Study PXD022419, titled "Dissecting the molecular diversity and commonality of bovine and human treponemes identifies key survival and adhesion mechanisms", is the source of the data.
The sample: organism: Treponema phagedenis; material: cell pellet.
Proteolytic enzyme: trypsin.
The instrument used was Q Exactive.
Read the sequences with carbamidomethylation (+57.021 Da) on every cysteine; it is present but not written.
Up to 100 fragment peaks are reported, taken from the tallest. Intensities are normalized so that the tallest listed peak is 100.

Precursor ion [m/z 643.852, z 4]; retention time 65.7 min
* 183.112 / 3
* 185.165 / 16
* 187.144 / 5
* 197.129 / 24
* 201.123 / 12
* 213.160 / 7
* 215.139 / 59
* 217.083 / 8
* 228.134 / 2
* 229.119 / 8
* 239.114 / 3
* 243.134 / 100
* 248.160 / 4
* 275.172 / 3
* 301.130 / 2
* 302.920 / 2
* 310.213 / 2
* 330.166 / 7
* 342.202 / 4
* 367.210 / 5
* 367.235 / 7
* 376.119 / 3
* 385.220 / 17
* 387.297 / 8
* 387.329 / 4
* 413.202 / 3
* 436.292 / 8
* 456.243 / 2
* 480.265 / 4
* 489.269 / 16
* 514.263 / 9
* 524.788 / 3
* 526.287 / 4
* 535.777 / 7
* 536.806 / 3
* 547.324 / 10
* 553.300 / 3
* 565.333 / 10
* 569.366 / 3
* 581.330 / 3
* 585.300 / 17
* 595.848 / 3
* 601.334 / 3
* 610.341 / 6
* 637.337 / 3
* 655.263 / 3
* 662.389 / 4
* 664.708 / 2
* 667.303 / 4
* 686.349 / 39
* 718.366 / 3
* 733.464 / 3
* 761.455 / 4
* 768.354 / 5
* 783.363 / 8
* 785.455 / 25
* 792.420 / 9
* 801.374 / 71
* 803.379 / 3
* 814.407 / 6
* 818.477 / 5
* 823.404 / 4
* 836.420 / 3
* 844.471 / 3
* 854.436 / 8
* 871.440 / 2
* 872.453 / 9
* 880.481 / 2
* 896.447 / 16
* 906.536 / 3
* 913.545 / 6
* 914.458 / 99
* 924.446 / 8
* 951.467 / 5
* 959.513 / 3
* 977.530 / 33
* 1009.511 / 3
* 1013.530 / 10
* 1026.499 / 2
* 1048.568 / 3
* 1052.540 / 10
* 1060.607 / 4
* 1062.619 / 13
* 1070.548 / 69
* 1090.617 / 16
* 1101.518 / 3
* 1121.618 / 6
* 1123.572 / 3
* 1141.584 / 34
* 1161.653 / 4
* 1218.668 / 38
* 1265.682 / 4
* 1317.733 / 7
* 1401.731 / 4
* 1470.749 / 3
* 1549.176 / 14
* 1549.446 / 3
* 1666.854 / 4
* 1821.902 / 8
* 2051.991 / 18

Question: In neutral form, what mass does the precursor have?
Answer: 2571.379 Da, obtained as 4 × (m/z − 1.00728).

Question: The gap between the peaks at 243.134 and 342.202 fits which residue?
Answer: The gap amounts to 99.068; the matching residue is valine (V) at residue mass 99.068.

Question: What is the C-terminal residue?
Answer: K, lysine.

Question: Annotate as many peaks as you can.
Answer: 183.112 internal VT-H2O, 185.165 internal VL-CO, 197.129 internal VP, 201.123 internal VT, 213.160 internal VL, 215.139 a2, 217.083 internal TD, 228.134 internal AGV, 229.119 internal EV, 239.114 internal HT, 243.134 b2, 248.160 y2, 330.166 internal TDL, 342.202 b3, 367.210 y3-H2O, 385.220 y3, 413.202 internal PVTD, 436.292 internal PPLK, 514.263 y4, 526.287 internal PVTDL, 535.777 y10^2, 565.333 internal PPLKE, 585.300 y5, 662.389 internal PPLKEP, 686.349 y6, 783.363 y7-H2O, 801.374 y7, 896.447 y8-H2O, 906.536 b8, 914.458 y8, 1013.530 y9, 1052.540 y10-H2O, 1070.548 y10, 1123.572 y11-H2O, 1141.584 y11, 1470.749 y14, 1666.854 y16

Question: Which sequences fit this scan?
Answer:
1) LEVPPLKEPVTDLAGVLDTAEHTK	very high